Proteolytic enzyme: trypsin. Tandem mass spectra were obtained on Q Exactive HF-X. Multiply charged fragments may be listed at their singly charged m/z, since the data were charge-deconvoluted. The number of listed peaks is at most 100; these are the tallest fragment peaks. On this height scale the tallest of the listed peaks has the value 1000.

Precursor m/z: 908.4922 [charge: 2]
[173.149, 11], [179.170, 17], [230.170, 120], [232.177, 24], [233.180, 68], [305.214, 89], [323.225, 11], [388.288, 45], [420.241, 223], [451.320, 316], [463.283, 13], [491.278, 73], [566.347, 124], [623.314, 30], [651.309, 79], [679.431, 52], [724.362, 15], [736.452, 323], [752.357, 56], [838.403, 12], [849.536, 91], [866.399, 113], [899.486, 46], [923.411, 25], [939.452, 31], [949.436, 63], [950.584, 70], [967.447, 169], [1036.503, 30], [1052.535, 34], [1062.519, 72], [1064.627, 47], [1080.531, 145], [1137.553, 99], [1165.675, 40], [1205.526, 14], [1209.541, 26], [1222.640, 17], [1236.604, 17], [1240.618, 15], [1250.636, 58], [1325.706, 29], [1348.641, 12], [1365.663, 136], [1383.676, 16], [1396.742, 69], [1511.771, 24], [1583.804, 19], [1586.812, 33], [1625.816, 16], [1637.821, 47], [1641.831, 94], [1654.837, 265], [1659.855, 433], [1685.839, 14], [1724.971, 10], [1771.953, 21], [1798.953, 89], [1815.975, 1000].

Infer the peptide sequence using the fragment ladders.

Precursor neutral mass is 1814.970 Da (m/z 908.4922, charge state 2+).

y ladder, read from the C-terminal end, beginning with water plus a proton (19.018):
y1 451.320: +432.302 = K(+304.21)
y2 566.347: +115.027 = D
y3 679.431: +113.084 = L/I
y4 736.452: +57.021 = G
y5 849.536: +113.084 = L/I
y6 950.584: +101.048 = T
y7 1064.627: +114.043 = N
y8 1165.675: +101.048 = T
y9 1325.706: +160.031 = C(+57.02)
y10 1396.742: +71.036 = A
Remaining mass between the last y ion and MH+: 419.24 = D with the terminal +304.21

Reading the b ions from the N-terminus, with a proton (1.007) as the start:
b1 420.241: +419.234 = D with the terminal +304.21
b2 491.278: +71.037 = A
b3 651.309: +160.031 = C(+57.02)
b4 752.357: +101.048 = T
b5 866.399: +114.042 = N
b6 967.447: +101.048 = T
b7 1080.531: +113.084 = L/I
b8 1137.553: +57.022 = G
b9 1250.636: +113.083 = L/I
b10 1365.663: +115.027 = D
MH+ less water exceeds the last b ion by 432.30, corresponding to K(+304.21)

Record: peptide (tmtpro)-DAC(cam)TNTIGLDK(tmtpro), matched; mass 1814.969 Da, calculated. Telling L from I takes more than these masses.

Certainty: near certain
Peak assignments: 451.320 y1, 566.347 y2, 679.431 y3, 736.452 y4, 849.536 y5, 950.584 y6, 1064.627 y7, 1165.675 y8, 1325.706 y9, 1396.742 y10, 420.241 b1, 491.278 b2, 651.309 b3, 752.357 b4, 866.399 b5, 967.447 b6, 1080.531 b7, 1137.553 b8, 1250.636 b9, 1365.663 b10, 949.436 b6-H2O, 1062.519 b7-H2O, 1348.641 b10-NH3, 463.283 a2, 623.314 a3, 724.362 a4, 838.403 a5, 939.452 a6, 1052.535 a7, 1222.640 a9, 899.486 precursor-H2O(2+), 1815.975 precursor, 305.214 intact tag